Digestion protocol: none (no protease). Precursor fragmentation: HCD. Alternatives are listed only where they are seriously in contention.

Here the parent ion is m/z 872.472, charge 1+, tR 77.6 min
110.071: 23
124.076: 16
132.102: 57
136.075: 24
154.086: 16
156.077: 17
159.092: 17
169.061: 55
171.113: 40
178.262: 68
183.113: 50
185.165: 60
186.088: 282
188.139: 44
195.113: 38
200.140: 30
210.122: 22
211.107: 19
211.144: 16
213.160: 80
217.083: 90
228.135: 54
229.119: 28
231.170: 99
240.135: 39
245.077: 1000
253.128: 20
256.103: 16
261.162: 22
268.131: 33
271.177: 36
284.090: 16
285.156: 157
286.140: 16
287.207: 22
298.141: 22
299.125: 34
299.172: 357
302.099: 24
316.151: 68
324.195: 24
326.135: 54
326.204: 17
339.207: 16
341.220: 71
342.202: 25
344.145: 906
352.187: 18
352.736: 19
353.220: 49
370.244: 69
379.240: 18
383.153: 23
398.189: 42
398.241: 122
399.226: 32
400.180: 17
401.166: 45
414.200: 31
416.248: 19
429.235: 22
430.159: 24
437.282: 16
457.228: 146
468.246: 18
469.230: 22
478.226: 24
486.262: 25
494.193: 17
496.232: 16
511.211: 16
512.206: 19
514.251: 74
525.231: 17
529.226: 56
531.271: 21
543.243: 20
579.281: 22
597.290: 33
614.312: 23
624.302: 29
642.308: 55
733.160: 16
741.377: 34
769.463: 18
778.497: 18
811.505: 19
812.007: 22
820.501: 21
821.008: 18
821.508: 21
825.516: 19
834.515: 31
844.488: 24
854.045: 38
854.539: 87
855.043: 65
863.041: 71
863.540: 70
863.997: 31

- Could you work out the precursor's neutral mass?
  Applying (m/z − 1.00728) × 1 yields 871.465 Da.

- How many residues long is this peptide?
  It contains 8 residues.

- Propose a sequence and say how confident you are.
  DEVIGQVL - very high, 98%

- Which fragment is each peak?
  132.102,y1
171.113,internal IG
186.088,internal GQ
200.140,internal QV-CO
211.107,internal EV-H2O
213.160,y2-H2O
217.083,a2
228.135,internal QV
229.119,internal EV
231.170,y2
245.077,b2
285.156,internal GQV
299.172,internal IGQ
316.151,a3
341.220,y3-H2O
342.202,internal EVI
344.145,b3
398.241,y4-H2O
399.226,y4-NH3
416.248,y4
429.235,a4
457.228,b4
514.251,b5
614.312,a6
624.302,b6-H2O
642.308,b6
741.377,b7

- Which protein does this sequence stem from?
  V-type proton ATPase subunit S1 (ATP6AP1, Q15904), residues 200 to 207.

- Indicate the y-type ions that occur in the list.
  y1, y2 and y4.

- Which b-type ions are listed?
  b2, b3, b4, b5, b6 and b7.